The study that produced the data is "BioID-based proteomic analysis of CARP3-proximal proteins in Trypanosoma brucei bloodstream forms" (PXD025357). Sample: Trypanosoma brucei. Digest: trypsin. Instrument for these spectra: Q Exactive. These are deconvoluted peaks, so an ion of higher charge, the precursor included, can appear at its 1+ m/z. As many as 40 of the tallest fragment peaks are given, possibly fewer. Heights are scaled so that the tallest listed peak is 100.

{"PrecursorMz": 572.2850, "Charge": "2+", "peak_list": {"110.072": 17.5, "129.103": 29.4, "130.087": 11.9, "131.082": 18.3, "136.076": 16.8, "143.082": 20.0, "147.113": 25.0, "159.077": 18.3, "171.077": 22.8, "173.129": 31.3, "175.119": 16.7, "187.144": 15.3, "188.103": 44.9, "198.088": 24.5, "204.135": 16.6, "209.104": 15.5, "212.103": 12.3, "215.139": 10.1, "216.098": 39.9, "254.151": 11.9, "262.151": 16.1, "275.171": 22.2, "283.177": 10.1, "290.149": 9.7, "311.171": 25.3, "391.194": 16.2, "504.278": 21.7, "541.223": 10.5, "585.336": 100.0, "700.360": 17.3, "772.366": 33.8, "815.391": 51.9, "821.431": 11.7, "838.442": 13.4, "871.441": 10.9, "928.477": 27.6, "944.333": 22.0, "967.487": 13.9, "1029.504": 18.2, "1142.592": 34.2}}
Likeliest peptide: NTIN[Deamidated]DPNVAGK (99%)
Theoretical neutral mass: 1142.5568 Da; Precursor mass error: -1.2 ppm; Bond coverage: 7 of 10; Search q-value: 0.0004; Order taken from the database: N1-T2, P6-V8
What each peak is:
* 585.336 = y6
* 815.391 = y8
* 188.103 = a2
* 216.098 = b2
* 129.103 = y1-H2O
* 928.477 = y9
* 311.171 = b3-H2O
* 147.113 = y1
* 198.088 = b2-H2O
* 275.171 = y3
* 700.360 = y7
* 204.135 = y2
* 187.144 = int. TI-CO
* 212.103 = int. PN
* 130.087 = y1-NH3
* 541.223 = b5-H2O
* 215.139 = int. TI